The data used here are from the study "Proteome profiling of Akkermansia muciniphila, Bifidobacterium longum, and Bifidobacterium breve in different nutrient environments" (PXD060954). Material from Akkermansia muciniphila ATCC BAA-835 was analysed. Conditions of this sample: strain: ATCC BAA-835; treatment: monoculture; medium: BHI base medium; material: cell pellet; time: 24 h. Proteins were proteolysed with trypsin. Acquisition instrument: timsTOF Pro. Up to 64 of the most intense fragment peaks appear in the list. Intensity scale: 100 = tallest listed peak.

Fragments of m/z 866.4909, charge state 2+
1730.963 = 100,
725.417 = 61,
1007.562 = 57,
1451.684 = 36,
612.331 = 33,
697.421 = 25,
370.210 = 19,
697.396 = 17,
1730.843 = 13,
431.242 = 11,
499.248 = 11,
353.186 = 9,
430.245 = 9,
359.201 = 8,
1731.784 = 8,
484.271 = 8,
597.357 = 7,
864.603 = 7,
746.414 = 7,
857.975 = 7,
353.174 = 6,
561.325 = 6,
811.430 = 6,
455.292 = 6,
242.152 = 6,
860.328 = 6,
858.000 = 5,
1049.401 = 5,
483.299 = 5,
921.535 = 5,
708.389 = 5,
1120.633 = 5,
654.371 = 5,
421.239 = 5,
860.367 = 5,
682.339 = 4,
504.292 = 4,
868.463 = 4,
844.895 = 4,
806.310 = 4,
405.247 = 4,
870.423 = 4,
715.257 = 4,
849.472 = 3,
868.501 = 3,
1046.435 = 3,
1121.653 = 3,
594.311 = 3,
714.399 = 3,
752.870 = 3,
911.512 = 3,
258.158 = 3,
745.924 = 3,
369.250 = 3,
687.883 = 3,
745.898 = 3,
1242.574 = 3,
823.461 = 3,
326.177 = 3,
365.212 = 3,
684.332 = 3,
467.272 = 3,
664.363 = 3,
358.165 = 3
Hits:
#1 LQAGLELPVNPAVASPR (99%)
Modifications: none
Protein's organism: Akkermansia muciniphila
Observed mass: 1730.967 Da
Residues whose order the peaks leave open: L1-Q2, A3-G4, P8-V9, P11-V13, S15-R17
Matched peaks:
b2	242.15
b4-NH3	353.19
y3	359.20
b4	370.21
y4	430.25
b5	483.30
y10^2	504.29
b6	612.33
y7	697.40
a7	697.42
b7-NH3	708.39
b7	725.42
y15^2	745.92
y8	811.43
precursor-NH3^2	857.98
b9	921.54
y10	1007.56
y11	1120.63